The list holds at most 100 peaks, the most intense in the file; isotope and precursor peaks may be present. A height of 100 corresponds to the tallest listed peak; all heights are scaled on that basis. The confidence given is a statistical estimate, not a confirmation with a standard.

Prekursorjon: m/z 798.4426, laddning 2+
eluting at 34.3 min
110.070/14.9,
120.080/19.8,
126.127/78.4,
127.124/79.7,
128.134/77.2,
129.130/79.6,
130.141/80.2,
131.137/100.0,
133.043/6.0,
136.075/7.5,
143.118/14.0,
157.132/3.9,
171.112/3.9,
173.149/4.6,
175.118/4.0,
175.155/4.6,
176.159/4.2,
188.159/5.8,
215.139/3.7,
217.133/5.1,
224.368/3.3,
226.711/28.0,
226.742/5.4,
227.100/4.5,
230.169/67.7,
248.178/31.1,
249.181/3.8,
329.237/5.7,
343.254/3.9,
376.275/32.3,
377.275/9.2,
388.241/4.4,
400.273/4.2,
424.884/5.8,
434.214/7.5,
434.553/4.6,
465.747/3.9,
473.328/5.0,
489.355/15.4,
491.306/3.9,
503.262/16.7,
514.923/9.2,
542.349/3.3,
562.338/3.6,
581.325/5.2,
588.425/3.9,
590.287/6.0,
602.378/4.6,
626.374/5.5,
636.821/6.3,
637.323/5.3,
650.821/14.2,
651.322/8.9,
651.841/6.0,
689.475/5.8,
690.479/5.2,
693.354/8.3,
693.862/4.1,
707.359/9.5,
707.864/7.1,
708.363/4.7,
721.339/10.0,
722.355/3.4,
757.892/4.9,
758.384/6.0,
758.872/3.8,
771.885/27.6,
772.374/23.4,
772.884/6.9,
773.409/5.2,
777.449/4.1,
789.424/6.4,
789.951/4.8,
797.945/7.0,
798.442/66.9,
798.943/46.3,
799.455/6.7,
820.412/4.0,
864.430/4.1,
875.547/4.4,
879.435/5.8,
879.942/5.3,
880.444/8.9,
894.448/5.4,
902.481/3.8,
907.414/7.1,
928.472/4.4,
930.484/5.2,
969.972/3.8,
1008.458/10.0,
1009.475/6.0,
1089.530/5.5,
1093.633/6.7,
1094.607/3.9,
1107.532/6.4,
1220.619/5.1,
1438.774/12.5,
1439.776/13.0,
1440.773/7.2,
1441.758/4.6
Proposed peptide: [+229.1629]-TGDSMWTVLK[+229.1629] 0.99
Mods: a TMT 6/10/11-plex tag on the N-terminus and a TMT 6/10/11-plex tag on K10
Monoisotopic mass: 1594.8795 Da
Precursor error: -5.5 ppm
Intensity explained: 62%
Bond coverage: 8 of 9
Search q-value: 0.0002
Neutral mass: 1594.871 Da
Residues whose order the peaks leave open: T1-G2
Fragment matches: 126.127 reporter ion, 127.124 reporter ion, 128.134 reporter ion, 129.130 reporter ion, 130.141 reporter ion, 131.137 reporter ion, 230.169 intact tag, 376.275 y1, 377.275 y1 13C, 388.241 b2, 489.355 y2, 503.262 b3, 588.425 y3, 590.287 b4, 689.475 y4, 690.479 y4 13C, 721.339 b5, 789.424 parent-H2O++, 789.951 parent-NH3++, 798.442 parent++, 798.943 parent++ 13C, 799.455 parent++ 13C2, 875.547 y5, 907.414 b6, 1008.458 b7, 1009.475 b7 13C, 1089.530 b8-H2O, 1093.633 y7, 1107.532 b8, 1220.619 b9

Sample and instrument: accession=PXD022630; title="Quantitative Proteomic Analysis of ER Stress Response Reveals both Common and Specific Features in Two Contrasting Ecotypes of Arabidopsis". Material from Arabidopsis thaliana was analysed. Cleaved with trypsin. Precursors were fragmented using HCD; instrument: Q Exactive.